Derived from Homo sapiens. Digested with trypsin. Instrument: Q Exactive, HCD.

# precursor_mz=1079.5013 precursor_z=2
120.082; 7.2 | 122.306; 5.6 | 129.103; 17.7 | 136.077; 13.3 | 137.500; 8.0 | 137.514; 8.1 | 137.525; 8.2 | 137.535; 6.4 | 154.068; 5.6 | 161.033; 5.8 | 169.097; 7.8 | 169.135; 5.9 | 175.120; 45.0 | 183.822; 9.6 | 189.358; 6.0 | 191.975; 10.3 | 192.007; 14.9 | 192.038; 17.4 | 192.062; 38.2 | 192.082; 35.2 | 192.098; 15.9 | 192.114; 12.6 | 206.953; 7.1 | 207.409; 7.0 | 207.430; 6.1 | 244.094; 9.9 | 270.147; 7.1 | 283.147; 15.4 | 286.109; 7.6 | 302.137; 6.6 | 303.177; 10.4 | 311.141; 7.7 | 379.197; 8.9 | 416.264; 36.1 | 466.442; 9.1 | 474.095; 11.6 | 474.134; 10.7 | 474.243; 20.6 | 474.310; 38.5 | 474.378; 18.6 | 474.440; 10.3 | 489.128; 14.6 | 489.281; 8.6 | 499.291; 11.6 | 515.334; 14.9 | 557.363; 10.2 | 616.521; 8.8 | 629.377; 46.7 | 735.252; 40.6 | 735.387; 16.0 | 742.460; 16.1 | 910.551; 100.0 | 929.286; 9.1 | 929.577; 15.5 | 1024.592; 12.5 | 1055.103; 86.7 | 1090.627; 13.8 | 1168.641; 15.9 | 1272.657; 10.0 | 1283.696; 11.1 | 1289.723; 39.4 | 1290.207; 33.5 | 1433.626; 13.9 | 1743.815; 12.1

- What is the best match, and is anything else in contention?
  YFSSENM[+15.9949]DGSNPALNVLQR [99%]

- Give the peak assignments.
  * 175.120 = y1+
* 303.177 = y2+
* 416.264 = y3+
* 515.334 = y4+
* 629.377 = y5+
* 742.460 = y6+
* 910.551 = y8+
* 1024.592 = y9+
* 1168.641 = y11+
* 1283.696 = y12+
* 311.141 = b2+
* 1743.815 = y16-NH3+
* 283.147 = a2+
* 120.082 = immonium F
* 136.077 = immonium Y

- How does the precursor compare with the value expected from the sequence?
  The error is +3.9 ppm relative to the theoretical m/z of 1079.4971.